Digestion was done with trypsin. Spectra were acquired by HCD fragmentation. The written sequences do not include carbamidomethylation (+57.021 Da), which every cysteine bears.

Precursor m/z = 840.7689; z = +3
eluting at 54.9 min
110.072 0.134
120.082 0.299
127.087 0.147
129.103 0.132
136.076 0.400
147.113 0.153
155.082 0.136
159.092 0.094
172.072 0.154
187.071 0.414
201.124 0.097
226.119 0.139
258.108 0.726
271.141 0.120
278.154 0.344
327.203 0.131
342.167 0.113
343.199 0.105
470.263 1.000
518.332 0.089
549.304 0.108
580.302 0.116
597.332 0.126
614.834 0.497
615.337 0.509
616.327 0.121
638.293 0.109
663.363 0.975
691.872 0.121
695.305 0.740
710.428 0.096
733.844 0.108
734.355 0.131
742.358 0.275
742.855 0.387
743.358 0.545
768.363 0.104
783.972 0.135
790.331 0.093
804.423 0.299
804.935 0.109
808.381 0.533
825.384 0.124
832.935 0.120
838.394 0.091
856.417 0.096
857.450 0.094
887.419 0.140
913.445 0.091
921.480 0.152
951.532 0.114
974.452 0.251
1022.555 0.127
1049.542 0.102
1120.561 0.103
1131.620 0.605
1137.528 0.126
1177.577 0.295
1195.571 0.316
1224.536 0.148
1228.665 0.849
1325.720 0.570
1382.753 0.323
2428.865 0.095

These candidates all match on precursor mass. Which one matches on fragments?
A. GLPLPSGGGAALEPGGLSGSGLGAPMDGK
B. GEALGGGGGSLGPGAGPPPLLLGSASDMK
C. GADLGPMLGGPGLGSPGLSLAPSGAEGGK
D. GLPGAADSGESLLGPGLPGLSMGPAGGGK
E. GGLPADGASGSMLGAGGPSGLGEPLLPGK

GEALGGGGGSLGPGAGPPPLLLGSASDMK, candidate B. A count of matched b and y ions gives 1 for A, 20 for B, 1 for C, 1 for D and 1 for E.

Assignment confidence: almost certain, 99%
Assigned peaks: 127.087: internal GP-CO, 129.103: y1-H2O, 147.113: y1, 155.082: internal GP, 172.072: internal GGG, 187.071: b2, 201.124: internal SL, 226.119: internal PGA, 258.108: b3, 278.154: y2, 518.332: internal PPPLL, 614.834: y12^2, 615.337: y12^2 isotope, 638.293: y6, 663.363: y13^2, 691.872: y14^2, 695.305: y7, 804.423: y17^2, 808.381: y8, 832.935: y18^2, 838.394: b11-H2O, 856.417: b11, 913.445: b12, 921.480: y9, 1131.620: y11, 1177.577: b16-H2O, 1195.571: b16, 1228.665: y12, 1325.720: y13, 1382.753: y14